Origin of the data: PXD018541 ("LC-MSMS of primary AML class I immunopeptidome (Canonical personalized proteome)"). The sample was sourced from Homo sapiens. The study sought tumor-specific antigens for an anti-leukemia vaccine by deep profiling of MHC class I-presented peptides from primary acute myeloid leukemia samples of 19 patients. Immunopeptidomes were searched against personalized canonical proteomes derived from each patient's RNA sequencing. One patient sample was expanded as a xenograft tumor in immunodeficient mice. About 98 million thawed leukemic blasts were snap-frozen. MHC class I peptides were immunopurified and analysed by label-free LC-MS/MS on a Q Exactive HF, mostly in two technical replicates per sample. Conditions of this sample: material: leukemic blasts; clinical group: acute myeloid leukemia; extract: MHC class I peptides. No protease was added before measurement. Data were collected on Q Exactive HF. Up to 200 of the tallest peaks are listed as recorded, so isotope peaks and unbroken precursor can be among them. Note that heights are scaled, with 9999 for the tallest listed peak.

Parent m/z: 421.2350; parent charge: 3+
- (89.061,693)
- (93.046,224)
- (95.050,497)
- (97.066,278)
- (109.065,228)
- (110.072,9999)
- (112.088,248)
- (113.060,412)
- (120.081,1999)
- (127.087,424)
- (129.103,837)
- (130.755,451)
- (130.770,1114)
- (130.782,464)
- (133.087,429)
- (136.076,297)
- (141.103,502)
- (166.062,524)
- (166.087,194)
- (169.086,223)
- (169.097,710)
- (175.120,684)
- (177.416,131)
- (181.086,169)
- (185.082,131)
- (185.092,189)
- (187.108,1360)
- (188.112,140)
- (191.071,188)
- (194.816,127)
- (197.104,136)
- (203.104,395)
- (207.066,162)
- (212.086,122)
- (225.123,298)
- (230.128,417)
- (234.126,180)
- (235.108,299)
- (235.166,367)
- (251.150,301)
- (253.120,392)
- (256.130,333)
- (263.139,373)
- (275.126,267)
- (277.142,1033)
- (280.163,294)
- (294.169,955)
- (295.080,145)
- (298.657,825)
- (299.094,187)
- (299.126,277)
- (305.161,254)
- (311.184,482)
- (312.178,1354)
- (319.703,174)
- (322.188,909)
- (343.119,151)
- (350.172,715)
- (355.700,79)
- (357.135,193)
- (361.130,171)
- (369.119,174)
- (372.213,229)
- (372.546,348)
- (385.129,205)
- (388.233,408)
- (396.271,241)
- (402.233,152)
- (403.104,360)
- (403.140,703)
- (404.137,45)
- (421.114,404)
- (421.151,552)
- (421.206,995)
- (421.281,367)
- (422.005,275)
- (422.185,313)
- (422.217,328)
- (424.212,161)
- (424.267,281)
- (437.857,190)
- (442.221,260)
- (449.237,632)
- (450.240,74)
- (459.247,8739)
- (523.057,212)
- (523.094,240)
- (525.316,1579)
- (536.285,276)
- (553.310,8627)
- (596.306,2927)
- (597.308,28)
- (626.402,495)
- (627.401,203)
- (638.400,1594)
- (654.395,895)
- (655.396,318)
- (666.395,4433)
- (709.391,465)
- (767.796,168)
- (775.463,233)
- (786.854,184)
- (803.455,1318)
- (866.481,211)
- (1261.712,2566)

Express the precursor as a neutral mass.
Applying (m/z − 1.00728) × 3 yields 1260.683 Da.

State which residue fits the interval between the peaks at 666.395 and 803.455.
Peak-to-peak difference 137.060; matches histidine (H), residue mass 137.059.

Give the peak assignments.
110.072 imm H | 112.088 imm R-NH3 | 120.081 imm F | 127.087 a2 | 166.087 y1 | 230.128 y3 2+ | 251.150 int(IH) | 275.126 int(HH) | 294.169 int(HR) | 298.657 y4 2+ | 305.161 y2-NH3 | 311.184 b3 | 322.188 y2 | 396.271 a4 | 402.233 b7 2+ | 424.267 b4 | 442.221 y3-NH3 | 459.247 y3 | 525.316 a5 | 536.285 b5-NH3 | 553.310 b5 | 596.306 y4 | 597.308 y4 13C | 638.400 a6 | 666.395 b6 | 709.391 y5 | 775.463 a7 | 803.455 b7

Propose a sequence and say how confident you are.
GPRLEIHHRF - 0.99

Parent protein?
DNA replication licensing factor MCM2 (MCM2, P49736), residues 190 to 199.

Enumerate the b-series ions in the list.
b3, b4, b5, b6 and b7.

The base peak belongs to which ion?
At m/z 110.072: imm H, corresponding to the immonium ion of histidine.